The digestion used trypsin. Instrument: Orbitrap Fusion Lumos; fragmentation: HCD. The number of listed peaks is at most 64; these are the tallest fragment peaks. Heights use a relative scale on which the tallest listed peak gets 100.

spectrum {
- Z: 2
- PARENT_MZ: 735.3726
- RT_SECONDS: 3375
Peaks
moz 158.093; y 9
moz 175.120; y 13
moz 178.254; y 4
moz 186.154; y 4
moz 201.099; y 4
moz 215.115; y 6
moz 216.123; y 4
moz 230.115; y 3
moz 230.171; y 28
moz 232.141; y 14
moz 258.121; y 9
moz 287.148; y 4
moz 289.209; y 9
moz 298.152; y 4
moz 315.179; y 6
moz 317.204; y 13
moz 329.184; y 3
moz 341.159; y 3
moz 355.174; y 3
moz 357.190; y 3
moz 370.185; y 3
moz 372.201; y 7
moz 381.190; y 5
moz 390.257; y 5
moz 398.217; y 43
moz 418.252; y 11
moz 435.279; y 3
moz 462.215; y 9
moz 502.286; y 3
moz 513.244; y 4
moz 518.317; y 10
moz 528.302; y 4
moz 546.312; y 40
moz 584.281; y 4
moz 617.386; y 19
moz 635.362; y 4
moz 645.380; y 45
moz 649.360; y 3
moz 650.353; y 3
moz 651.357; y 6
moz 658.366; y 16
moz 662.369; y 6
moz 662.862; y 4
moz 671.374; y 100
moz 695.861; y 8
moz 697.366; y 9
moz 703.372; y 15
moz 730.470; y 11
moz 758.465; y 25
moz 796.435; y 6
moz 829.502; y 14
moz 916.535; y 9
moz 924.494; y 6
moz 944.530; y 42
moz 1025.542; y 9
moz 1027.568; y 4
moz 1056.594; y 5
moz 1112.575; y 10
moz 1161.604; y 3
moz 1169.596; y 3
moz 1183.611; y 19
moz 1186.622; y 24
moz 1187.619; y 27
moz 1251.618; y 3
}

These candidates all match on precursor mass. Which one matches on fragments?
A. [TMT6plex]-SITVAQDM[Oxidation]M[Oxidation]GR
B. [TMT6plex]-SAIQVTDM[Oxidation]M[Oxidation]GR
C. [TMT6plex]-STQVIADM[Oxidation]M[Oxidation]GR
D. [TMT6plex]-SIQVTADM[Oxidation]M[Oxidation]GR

C, that is, [TMT6plex]-STQVIADM[Oxidation]M[Oxidation]GR.

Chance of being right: 0.99
Marked peaks: y1-NH3 158.093 | y1 175.120 | y2-NH3 215.115 | intact tag 230.171 | y2 232.141 | a1 289.209 | y3-CH4SO 315.179 | b1 317.204 | int TQV 329.184 | a2 390.257 | b2 418.252 | y4-CH4SO 462.215 | a3 518.317 | b3-H2O 528.302 | b3 546.312 | a4 617.386 | b4 645.380 | precursor-CH4SO++ 703.372 | a5 730.470 | b5 758.465 | b6 829.502 | a7 916.535 | b7 944.530 | b8-CH4SO 1027.568